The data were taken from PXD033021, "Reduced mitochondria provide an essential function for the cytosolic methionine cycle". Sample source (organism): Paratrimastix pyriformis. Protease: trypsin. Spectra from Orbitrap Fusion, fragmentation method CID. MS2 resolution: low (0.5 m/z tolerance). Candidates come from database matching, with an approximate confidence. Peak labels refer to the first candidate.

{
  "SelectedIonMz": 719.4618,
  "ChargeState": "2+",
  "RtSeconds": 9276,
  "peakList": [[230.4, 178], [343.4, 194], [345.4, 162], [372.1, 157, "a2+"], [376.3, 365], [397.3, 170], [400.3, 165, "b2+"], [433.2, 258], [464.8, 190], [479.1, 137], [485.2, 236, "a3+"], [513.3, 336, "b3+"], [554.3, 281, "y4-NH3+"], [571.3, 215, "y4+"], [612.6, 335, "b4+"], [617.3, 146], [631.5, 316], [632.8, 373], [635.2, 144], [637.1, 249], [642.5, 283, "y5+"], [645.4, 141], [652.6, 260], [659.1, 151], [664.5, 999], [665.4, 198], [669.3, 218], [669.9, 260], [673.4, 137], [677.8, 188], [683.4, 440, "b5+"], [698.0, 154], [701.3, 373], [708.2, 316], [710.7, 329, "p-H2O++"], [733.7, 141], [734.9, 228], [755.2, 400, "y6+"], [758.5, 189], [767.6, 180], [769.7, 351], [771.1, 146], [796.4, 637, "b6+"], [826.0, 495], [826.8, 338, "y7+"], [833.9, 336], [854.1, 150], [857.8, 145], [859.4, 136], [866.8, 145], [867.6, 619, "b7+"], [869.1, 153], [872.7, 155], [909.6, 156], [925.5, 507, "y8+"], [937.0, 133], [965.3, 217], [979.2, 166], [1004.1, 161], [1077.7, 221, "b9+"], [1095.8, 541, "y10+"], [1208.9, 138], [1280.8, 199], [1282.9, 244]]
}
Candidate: (tmt)-LGLVALAPLWR (confidence 0.99)
Mods: a TMT 6/10/11-plex tag on the N-terminus
Formula: C67[13C]4H117N16[15N]O14
Calculated monoisotopic mass: 1436.9070 Da
Share of listed intensity explained: 36%
Backbone bonds with an ion: 8 of 10
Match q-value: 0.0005
Precursor neutral mass: 1436.909 Da
Order taken from the database: P8-L9, W10-R11